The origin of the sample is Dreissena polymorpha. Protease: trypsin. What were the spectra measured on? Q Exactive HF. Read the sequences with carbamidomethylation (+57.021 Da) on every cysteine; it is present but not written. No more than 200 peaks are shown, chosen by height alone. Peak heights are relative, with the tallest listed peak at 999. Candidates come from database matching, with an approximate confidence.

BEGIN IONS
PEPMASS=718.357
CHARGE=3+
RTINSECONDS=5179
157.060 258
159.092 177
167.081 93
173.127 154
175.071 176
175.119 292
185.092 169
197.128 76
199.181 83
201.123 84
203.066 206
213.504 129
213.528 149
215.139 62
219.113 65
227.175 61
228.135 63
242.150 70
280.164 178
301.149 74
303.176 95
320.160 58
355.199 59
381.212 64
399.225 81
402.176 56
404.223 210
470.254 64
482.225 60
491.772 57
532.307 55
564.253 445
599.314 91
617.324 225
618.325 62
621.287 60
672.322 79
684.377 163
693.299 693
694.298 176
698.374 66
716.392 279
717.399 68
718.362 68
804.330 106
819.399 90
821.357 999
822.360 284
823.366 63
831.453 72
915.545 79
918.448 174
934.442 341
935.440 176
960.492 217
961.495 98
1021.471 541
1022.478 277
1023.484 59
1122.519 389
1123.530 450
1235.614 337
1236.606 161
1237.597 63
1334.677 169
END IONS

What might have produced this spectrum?
1. SDPSLTAFVLTSLQECTQR	near certain, 99%

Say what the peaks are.
821.357	y6
693.299	y5
1021.471	y8
1123.530	y9 13C
564.253	y4
1122.519	y9
934.442	y7
1235.614	y10
175.119	y1
822.360	y6 13C
1022.478	y8 13C
404.223	y3
203.066	b2
694.298	y5 13C
175.071	a2
935.440	y7 13C
918.448	b9
185.092	internal-PS
1334.677	y11
173.127	internal-SL-CO
804.330	y6-NH3
303.176	y2
167.081	internal-PS-H2O
819.399	b8
201.123	internal-SL
399.225	internal-PSLT
672.322	b7
197.128	internal-LT-H2O
242.150	internal-LQ
219.113	internal-AF
823.366	y6 13C2
215.139	internal-LT
482.225	b5-H2O
1023.484	y8 13C2
320.160	internal-TAF
402.176	y6-H2O^2

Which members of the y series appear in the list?
y1, y2, y3, y4, y5, y6, y7, y8, y9, y10 and y11.

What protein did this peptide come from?
NTR domain-containing protein (DPMN_187031, A0A9D4DN93), residues 952 to 970.

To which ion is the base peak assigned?
The peak at m/z 821.357 belongs to y6, i.e. the last 6 residues (QECTQR), charge 1+.

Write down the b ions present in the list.
b2, b7, b8 and b9.